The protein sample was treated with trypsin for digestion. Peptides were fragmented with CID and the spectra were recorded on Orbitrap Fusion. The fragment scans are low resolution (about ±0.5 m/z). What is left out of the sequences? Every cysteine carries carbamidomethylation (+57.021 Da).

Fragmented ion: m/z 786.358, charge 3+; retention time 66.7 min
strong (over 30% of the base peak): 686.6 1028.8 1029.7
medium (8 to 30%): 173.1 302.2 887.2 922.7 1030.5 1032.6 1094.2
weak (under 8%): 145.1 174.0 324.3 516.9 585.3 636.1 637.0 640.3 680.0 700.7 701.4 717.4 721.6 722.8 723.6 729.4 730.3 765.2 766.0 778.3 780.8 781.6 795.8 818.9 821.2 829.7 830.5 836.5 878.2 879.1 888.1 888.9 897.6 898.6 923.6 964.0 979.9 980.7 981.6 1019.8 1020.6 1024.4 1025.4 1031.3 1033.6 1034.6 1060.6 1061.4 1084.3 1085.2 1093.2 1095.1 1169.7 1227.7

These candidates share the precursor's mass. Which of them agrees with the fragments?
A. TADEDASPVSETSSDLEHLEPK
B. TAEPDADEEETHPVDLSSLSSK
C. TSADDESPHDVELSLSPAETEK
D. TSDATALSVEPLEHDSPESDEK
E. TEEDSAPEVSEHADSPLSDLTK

B fits best. The counts of b and y ions that match are 4 for A, 18 for B, 2 for C, 1 for D and 4 for E.

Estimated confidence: 99%
Ion assignments:
- y8, 836.5
- y10, 1032.6
- y11, 1169.7
- y12(2+), 636.1
- y14(2+), 765.2
- y15(2+), 829.7
- y16(2+), 887.2
- y17(2+), 922.7
- y19(2+), 1028.8
- y20(2+), 1093.2
- b2, 173.1
- b3, 302.2
- b15(2+), 818.9
- a2, 145.1
- y10+i, 1033.6